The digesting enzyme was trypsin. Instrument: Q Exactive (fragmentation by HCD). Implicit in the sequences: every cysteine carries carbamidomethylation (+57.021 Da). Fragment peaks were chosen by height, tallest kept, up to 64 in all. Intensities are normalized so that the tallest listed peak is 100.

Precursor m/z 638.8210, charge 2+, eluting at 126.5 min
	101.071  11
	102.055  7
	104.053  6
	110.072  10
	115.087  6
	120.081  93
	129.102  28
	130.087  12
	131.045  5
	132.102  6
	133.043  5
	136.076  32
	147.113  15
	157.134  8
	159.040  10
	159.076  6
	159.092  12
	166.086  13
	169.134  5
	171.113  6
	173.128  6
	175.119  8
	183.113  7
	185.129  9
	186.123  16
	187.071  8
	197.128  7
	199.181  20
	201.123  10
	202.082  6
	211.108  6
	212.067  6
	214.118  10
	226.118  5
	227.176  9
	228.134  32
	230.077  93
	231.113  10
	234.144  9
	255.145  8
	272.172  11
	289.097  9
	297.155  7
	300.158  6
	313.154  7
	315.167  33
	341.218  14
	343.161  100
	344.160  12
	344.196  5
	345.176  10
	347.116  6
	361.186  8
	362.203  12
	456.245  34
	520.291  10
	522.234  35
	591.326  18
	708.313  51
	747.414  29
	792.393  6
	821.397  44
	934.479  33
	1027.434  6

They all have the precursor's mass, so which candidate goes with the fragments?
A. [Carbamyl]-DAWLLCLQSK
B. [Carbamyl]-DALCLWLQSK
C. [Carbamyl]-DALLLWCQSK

Option C.

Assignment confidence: 0.85
Peaks accounted for: Imm-Q (101.071) | y1-H2O (129.102) | y1-NH3 (130.087) | a1 (131.045) | Imm-C(cam) (133.043) | y1 (147.113) | internal-AL-CO (157.134) | b1 (159.040) | Imm-W (159.092) | internal-AL (185.129) | internal-LL-CO (199.181) | a2 (202.082) | b2-H2O (212.067) | internal-LL (227.176) | b2 (230.077) | y2 (234.144) | internal-CQ (289.097) | a3 (315.167) | b3 (343.161) | y3-H2O (344.196) | y3-NH3 (345.176) | internal-WC (347.116) | y3 (362.203) | b4 (456.245) | y4 (522.234) | y5 (708.313) | y6 (821.397) | y7 (934.479)